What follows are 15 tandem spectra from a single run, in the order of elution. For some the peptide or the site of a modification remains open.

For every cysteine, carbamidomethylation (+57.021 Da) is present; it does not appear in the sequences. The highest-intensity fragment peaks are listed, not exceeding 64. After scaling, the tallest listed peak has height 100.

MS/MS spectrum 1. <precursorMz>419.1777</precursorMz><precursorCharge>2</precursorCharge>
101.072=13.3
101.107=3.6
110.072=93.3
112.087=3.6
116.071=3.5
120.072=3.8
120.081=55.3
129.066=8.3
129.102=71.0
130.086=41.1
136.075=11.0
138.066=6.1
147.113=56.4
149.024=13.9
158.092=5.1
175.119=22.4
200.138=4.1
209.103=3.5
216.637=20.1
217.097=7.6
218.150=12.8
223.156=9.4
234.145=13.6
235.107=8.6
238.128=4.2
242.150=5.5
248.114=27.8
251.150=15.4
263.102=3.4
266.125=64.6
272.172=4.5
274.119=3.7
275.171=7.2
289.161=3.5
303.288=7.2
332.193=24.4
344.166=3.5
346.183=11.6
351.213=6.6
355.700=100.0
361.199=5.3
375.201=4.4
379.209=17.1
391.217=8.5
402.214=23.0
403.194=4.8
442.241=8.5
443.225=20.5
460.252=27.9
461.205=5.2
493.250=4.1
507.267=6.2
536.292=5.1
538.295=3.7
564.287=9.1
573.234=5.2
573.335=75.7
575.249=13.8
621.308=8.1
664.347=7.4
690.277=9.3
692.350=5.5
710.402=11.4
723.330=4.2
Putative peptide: FDNN(deam)GNR, 0.90
Formula: C33H48N12O14
Theoretical neutral mass: 836.3413 Da
Intensity explained: 13%
Bond coverage: 6 of 6
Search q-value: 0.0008
Ion assignments: Imm-R-NH3 = 112.087; Imm-F = 120.081; y1-NH3 = 158.092; y1 = 175.119; a2 = 235.107; b2 = 263.102; y2 = 289.161; y3 = 346.183; y4 = 461.205; y5 = 575.249; y6 = 690.277

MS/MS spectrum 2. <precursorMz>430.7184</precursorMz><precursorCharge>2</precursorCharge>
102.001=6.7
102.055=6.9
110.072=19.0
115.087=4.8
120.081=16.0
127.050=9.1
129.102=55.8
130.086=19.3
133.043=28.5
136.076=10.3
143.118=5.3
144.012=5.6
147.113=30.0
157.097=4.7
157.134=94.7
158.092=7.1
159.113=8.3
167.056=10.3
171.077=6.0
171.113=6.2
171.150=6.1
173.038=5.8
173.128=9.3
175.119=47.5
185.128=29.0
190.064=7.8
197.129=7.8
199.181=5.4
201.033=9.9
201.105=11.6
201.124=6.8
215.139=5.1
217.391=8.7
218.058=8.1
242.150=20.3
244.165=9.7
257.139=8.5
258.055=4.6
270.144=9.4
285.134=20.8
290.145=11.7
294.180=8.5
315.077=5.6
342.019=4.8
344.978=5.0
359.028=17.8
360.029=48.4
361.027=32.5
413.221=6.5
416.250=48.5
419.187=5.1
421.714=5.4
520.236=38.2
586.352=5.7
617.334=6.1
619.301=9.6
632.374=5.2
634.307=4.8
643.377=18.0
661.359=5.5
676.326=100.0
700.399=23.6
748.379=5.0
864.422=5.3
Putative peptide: CGGGLP(ox)GVK, 0.70; else another sequence or form, 0.30
Ion assignments: y1-H2O = 129.102; y1-NH3 = 130.086; a1 = 133.043; y1 = 147.113; a2 = 190.064; b2 = 218.058; y4 = 416.250; precursor-H2O^2+ = 421.714; y6 = 586.352; y7 = 643.377; y8 = 700.399

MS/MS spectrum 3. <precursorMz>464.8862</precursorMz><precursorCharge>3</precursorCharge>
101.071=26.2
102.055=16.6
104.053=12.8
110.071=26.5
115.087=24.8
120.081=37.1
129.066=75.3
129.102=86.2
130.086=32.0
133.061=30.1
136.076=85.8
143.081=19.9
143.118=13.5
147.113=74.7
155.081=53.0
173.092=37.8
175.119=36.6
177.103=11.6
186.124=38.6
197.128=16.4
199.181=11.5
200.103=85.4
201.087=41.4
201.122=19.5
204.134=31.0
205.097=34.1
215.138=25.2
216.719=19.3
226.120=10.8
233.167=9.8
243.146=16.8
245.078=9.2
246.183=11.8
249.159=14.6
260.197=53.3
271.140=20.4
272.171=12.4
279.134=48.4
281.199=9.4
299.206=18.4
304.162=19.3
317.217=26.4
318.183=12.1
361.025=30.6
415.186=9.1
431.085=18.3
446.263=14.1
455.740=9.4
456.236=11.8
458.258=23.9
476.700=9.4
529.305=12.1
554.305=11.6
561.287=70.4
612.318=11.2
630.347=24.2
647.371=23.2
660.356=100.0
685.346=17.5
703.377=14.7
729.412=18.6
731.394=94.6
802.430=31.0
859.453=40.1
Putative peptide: DCGGGDALSN(deam)GIKK, 0.45; else another sequence or form, 0.55
Ion assignments: y1-H2O = 129.102; y1-NH3 = 130.086; y1 = 147.113; y6-NH3 = 630.347; y6 = 647.371

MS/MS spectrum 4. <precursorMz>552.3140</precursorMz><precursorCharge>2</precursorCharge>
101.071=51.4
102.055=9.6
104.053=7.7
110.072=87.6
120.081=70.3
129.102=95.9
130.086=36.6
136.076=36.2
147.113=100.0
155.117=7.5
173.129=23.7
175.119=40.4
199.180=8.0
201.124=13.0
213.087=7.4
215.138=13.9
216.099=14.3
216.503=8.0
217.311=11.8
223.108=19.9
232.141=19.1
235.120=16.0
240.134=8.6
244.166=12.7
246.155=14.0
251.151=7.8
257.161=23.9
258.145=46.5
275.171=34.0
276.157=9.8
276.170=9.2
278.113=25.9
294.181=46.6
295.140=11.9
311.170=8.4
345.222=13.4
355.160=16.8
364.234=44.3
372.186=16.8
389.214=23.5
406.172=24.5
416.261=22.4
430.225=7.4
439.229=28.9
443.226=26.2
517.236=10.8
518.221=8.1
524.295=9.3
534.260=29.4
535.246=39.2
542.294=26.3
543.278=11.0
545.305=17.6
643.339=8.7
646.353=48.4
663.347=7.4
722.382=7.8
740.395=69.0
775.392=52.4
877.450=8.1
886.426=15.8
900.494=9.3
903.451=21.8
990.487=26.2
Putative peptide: ILHPTPNSPK, 0.99
Formula: C50H82N14O14
Theoretical neutral mass: 1102.6135 Da
Intensity explained: 34%
Bond coverage: 6 of 9
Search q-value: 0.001
Ion assignments: Imm-H = 110.072; y1-H2O = 129.102; y1-NH3 = 130.086; y1 = 147.113; a2 = 199.180; y2 = 244.166; b3 = 364.234; y8-H2O^2+ = 430.225; y8^2+ = 439.229; y5 = 542.294; y6 = 643.339; y7-H2O = 722.382; y7 = 740.395; y8 = 877.450

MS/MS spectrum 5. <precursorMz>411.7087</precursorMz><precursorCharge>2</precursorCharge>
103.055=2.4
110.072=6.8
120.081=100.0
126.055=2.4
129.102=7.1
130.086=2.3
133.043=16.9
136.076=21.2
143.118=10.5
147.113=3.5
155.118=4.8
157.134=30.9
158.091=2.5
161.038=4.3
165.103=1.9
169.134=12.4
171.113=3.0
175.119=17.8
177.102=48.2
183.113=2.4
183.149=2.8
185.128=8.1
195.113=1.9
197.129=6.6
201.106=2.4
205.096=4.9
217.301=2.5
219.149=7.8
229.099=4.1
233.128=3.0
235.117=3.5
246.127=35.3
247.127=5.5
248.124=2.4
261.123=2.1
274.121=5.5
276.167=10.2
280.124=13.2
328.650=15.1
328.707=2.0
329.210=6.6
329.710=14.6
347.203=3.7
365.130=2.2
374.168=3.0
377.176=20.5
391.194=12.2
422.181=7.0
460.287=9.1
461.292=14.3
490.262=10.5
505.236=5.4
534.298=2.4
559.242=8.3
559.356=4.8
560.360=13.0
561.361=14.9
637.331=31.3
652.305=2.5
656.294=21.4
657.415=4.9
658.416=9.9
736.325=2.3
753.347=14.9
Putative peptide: GLFGGN(deam)TR, 0.65; else another sequence or form, 0.35
Ion assignments: Imm-F = 120.081; a2 = 143.118; y1-NH3 = 158.091; b2 = 171.113; y1 = 175.119; y2 = 276.167; y3-NH3 = 374.168; y3 = 391.194; y5 = 505.236; y6 = 652.305

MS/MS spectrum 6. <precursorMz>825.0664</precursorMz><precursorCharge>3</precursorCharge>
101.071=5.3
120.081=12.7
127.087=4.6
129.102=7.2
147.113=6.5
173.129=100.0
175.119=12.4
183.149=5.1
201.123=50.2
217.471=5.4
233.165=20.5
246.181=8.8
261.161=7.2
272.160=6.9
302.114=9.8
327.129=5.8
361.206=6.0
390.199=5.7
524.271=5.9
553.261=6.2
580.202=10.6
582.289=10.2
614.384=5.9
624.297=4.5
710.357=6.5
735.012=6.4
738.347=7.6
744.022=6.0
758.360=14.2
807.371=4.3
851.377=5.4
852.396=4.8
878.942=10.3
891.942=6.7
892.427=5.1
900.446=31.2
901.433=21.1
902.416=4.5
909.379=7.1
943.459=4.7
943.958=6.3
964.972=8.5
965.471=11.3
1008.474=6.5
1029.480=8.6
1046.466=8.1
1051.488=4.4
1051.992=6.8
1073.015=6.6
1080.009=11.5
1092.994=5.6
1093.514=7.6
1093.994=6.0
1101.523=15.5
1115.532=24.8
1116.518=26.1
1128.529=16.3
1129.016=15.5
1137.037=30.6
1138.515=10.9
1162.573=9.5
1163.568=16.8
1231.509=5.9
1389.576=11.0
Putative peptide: TVAGSEEPVHDR(cit)YRPTIEMER, 0.35; else another sequence or form, 0.65
Ion assignments: a2 = 173.129; y1 = 175.119; b2 = 201.123; b3 = 272.160; y19^3+ = 758.360; y14-NH3^2+ = 891.942; y14^2+ = 900.446; y15^2+ = 964.972; y15^2+ iso1 = 965.471; y16^2+ = 1029.480; y17^2+ = 1073.015; y18-NH3^2+ = 1092.994; y18^2+ = 1101.523; y19-NH3^2+ = 1128.529; y19^2+ = 1137.037

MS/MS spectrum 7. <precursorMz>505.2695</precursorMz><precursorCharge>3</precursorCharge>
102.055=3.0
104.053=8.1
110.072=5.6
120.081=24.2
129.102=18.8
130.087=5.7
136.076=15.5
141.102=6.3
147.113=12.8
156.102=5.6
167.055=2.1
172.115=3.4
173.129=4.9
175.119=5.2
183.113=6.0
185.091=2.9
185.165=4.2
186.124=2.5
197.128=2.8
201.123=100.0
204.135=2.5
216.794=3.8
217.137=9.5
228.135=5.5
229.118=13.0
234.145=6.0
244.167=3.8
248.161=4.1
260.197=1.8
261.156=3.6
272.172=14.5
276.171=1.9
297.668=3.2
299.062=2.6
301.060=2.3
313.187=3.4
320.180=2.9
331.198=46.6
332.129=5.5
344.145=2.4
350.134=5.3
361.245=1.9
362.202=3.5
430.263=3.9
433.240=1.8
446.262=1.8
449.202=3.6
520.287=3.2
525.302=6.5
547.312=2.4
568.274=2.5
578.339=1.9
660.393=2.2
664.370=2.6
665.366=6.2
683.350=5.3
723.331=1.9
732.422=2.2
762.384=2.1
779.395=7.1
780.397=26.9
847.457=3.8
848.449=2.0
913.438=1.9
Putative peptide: FKEYVN(deam)GSNLITK, 0.85; else another sequence or form, 0.15
Formula: C69H108N16O22
Theoretical neutral mass: 1512.7824 Da
Intensity explained: 20%
Bond coverage: 7 of 12
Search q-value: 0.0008
Ion assignments: Imm-E = 102.055; Imm-F = 120.081; y1-H2O = 129.102; y1-NH3 = 130.087; Imm-Y = 136.076; y1 = 147.113; y2 = 248.161; b2 = 276.171; y3 = 361.245; b4 = 568.274; y7 = 732.422; y8 = 847.457

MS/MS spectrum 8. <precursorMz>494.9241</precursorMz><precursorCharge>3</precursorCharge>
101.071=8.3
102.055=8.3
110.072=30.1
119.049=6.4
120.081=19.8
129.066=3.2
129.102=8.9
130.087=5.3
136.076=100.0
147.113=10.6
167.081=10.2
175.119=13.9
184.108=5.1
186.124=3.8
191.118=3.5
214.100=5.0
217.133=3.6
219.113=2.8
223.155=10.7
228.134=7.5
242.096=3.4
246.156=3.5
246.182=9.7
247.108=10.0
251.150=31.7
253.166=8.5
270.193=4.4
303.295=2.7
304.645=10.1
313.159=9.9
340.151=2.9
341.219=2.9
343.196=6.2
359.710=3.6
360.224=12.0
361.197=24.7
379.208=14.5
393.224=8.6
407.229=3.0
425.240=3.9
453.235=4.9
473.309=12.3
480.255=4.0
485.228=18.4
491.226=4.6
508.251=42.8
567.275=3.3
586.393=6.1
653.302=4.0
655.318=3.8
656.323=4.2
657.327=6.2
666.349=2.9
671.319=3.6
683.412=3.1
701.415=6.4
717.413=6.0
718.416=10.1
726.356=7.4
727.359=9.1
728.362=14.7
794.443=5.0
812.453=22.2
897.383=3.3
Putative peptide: HLQEYQ(-nh3)DLLNVK, 0.90
Formula: C67H103N17O21
Theoretical neutral mass: 1481.7514 Da
Intensity explained: 63%
Bond coverage: 10 of 11
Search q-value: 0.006
Ion assignments: Imm-Q = 101.071; Imm-E = 102.055; Imm-H = 110.072; y1-H2O = 129.102; y1-NH3 = 130.087; Imm-Y = 136.076; y1 = 147.113; a2 = 223.155; internal-LN = 228.134; y2 = 246.182; b2 = 251.150; internal-Q(-nh3)DL = 340.151; internal-LLN = 341.219; y3-NH3 = 343.196; y3 = 360.224; b3-H2O = 361.197; b3 = 379.208; internal-Q(-nh3)DLL = 453.235; y4 = 473.309; a4 = 480.255; b4-NH3 = 491.226; b4 = 508.251; y5 = 586.393; b5-H2O = 653.302; b5 = 671.319; y6-H2O = 683.412; y6 = 701.415; y7-H2O = 794.443; y7 = 812.453

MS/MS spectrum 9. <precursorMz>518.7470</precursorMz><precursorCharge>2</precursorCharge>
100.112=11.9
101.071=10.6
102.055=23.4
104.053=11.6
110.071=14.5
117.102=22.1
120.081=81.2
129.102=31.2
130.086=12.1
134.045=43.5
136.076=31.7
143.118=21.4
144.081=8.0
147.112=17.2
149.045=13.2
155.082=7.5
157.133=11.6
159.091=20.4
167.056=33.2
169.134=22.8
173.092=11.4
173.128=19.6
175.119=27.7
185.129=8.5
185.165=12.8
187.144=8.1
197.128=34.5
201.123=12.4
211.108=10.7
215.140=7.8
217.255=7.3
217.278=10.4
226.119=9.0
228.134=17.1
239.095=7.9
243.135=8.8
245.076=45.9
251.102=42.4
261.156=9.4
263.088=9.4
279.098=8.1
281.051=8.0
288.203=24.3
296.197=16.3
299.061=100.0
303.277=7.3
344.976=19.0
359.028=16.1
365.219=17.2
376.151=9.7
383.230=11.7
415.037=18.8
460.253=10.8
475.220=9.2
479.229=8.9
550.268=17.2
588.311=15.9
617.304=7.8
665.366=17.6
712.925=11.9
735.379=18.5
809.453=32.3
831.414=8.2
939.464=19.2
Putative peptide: DYPVVSIED, 0.75; else another sequence or form, 0.25
Ion assignments: Imm-E = 102.055; y1 = 134.045; Imm-Y = 136.076; y2-H2O = 245.076; a2 = 251.102; y2 = 263.088; b2 = 279.098; b3 = 376.151; b4 = 475.220

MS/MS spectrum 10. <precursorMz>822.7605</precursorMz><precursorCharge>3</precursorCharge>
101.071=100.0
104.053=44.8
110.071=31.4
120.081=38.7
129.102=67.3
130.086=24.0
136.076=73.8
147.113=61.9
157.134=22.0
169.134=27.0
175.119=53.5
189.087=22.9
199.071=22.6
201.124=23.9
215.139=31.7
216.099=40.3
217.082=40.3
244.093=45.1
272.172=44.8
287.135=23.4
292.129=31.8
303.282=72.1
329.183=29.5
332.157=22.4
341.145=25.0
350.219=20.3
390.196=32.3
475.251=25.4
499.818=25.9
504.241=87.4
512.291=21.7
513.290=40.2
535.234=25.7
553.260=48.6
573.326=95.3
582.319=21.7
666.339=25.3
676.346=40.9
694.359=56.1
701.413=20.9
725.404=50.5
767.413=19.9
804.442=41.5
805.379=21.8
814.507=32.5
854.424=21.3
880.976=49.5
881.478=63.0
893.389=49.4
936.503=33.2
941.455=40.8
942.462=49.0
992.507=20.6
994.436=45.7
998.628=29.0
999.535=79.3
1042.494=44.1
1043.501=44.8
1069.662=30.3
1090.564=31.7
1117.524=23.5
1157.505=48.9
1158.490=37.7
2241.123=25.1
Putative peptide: ASQYQQPHENDVAALLKPISEK, 0.90
Formula: C108H172N30O36
Theoretical neutral mass: 2465.2551 Da
Intensity explained: 32%
Bond coverage: 9 of 21
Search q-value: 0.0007
Ion assignments: Imm-Q = 101.071; Imm-H = 110.071; y1-H2O = 129.102; y1-NH3 = 130.086; Imm-Y = 136.076; y1 = 147.113; b3 = 287.135; y9^2+ = 499.818; b9^2+ = 535.234; y5 = 573.326; y6 = 701.413; y7 = 814.507; y16^2+ = 880.976; y16^2+ iso1 = 881.478; y17-NH3^2+ = 936.503; y9 = 998.628; y10 = 1069.662; y19^2+ = 1090.564

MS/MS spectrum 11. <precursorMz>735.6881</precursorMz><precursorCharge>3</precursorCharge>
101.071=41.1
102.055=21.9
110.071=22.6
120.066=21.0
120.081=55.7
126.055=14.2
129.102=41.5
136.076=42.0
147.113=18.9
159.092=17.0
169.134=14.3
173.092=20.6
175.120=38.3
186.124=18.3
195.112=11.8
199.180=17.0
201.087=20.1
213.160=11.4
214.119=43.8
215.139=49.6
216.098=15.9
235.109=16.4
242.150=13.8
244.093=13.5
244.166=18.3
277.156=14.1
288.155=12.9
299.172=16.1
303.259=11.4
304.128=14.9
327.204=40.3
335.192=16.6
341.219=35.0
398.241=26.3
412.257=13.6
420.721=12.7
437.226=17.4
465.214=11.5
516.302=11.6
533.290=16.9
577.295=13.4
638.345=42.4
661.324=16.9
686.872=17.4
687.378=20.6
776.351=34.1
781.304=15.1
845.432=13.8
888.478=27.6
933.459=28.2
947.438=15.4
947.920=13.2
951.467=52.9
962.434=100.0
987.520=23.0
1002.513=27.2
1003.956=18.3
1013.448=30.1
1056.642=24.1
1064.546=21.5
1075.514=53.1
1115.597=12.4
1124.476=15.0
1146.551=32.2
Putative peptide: WLHGLESQIQSDDYGKDLT, 0.90
Formula: C97H145N25O34
Theoretical neutral mass: 2204.0386 Da
Intensity explained: 25%
Bond coverage: 6 of 18
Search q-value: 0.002
Ion assignments: Imm-Q = 101.071; y1-H2O = 102.055; Imm-H = 110.071; y1 = 120.066; Imm-Y = 136.076; Imm-W = 159.092; y2-H2O = 215.139; b3 = 437.226; y5 = 533.290; b8-H2O = 933.459; b8 = 951.467; y9 = 1013.448; b9 = 1064.546; y10-NH3 = 1124.476

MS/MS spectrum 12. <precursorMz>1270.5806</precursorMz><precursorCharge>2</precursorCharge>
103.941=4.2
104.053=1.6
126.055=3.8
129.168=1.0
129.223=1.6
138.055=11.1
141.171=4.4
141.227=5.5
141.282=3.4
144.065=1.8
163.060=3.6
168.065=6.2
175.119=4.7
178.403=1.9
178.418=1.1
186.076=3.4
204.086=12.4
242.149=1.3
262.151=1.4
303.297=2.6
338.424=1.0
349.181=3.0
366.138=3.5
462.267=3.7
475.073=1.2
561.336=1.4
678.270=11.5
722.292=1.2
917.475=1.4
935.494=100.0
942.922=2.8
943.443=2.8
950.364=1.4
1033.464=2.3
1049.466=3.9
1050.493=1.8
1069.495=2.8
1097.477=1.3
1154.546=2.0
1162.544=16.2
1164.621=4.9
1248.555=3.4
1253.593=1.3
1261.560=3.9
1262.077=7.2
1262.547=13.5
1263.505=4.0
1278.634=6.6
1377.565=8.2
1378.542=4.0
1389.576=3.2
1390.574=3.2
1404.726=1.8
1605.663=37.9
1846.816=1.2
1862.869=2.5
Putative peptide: TDLNPDNLQGGDDLDPNYVLSSR plus a sodium ion in place of a proton (+21.982 Da), site not determined, 0.40; else another sequence or form, 0.60
Ion assignments: y1 = 175.119; internal-LQ = 242.149; y2 = 262.151; y3 = 349.181; y4 = 462.267; y5 = 561.336; b6 = 678.270; y8-H2O = 917.475; y8 = 935.494; b9 = 1033.464; precursor-H2O^2+ = 1261.560; precursor-NH3^2+ = 1262.077; y11 = 1278.634; b13 = 1377.565; b15 = 1605.663; y17 = 1862.869

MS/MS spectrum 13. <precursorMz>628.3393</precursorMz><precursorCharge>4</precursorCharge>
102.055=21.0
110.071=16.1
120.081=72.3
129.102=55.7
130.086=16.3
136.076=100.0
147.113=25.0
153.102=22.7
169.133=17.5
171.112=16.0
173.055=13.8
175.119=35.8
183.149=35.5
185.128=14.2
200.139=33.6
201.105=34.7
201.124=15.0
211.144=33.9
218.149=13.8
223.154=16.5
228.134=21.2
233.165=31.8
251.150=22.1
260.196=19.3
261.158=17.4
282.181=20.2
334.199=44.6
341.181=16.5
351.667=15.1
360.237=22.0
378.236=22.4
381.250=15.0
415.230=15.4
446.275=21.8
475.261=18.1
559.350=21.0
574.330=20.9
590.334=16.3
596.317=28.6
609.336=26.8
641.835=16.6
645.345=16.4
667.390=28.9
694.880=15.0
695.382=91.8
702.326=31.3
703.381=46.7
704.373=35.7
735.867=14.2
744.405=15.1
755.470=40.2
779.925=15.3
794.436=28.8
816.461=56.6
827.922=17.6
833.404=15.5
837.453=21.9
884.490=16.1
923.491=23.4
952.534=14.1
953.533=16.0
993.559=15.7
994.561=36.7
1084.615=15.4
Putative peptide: LGRPDGVPMPDKYSLEPVAVELK, 0.90
Formula: C113H184N28O34S
Theoretical neutral mass: 2509.3250 Da
Intensity explained: 36%
Bond coverage: 9 of 22
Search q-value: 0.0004
Ion assignments: Imm-E = 102.055; y1-H2O = 129.102; y1-NH3 = 130.086; Imm-Y = 136.076; y1 = 147.113; b2-H2O = 153.102; b2 = 171.112; y2 = 260.196; internal-PDK = 341.181; y7^2+ = 378.236; y5 = 559.350; b6 = 596.317; a7 = 667.390; b7 = 695.382; y7 = 755.470; y14^2+ = 794.436; precursor^3+ = 837.453; b9 = 923.491; y10 = 1084.615

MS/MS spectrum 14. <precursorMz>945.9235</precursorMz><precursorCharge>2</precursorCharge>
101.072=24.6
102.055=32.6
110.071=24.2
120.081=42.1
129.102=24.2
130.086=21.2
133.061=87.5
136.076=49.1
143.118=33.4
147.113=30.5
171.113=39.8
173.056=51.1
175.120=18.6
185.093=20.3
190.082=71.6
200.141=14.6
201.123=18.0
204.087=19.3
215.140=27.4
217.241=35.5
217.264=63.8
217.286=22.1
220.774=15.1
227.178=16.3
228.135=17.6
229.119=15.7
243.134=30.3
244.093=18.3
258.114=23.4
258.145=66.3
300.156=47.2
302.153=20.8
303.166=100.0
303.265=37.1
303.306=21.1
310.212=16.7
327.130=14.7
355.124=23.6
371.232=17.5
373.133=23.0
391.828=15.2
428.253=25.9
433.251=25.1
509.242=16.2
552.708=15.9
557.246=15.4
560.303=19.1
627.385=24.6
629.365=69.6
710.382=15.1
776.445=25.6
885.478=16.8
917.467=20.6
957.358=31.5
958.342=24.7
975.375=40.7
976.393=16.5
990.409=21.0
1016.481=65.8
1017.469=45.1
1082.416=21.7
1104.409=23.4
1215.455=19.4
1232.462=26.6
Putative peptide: ENEMDENLEQVSGIIGN, 0.99
Formula: C76H123N21O33S
Theoretical neutral mass: 1889.8313 Da
Intensity explained: 35%
Bond coverage: 9 of 16
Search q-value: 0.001
Ion assignments: Imm-Q = 101.072; a1 = 102.055; y1 = 133.061; y2-NH3 = 173.056; y2 = 190.082; b2 = 244.093; internal-SGI = 258.145; y3 = 303.166; b3-H2O = 355.124; b3 = 373.133; y6 = 560.303; b8-H2O = 957.358; b8-NH3 = 958.342; b8 = 975.375; b9 = 1104.409; b10-NH3 = 1215.455; b10 = 1232.462

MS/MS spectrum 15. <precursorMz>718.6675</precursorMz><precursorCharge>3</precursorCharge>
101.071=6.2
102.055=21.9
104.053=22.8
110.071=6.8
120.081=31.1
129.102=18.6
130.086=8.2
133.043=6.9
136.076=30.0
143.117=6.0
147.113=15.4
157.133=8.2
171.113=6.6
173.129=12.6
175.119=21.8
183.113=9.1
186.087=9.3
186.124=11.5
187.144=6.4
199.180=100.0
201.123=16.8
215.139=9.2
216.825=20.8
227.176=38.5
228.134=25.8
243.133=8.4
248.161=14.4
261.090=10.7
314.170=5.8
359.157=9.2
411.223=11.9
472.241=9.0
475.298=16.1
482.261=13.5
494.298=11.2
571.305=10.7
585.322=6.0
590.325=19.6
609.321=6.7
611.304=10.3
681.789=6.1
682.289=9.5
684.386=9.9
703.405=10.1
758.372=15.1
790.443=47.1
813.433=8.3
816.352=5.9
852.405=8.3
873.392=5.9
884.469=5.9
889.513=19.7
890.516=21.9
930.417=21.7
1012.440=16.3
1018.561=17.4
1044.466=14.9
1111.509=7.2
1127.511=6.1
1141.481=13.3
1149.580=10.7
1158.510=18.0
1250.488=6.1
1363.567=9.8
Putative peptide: GQCDLELINVCNEN(deam)SLFK, 0.85; else another sequence or form, 0.15
Formula: C90H144N24O33S2
Theoretical neutral mass: 2152.9769 Da
Intensity explained: 18%
Bond coverage: 8 of 17
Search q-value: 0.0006
Ion assignments: Imm-Q = 101.071; Imm-E = 102.055; Imm-F = 120.081; y1-H2O = 129.102; y1-NH3 = 130.086; Imm-C(cam) = 133.043; y1 = 147.113; b2 = 186.087; y4 = 494.298; y5 = 609.321; b7 = 816.352; y7 = 852.405; y8 = 1012.440; y9 = 1111.509

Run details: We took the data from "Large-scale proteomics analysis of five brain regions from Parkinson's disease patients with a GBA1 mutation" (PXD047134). The sample originates from Homo sapiens. Sample details: material: brain tissue; clinical group: control. Digestion: trypsin. Data were collected with HCD fragmentation on Q Exactive HF.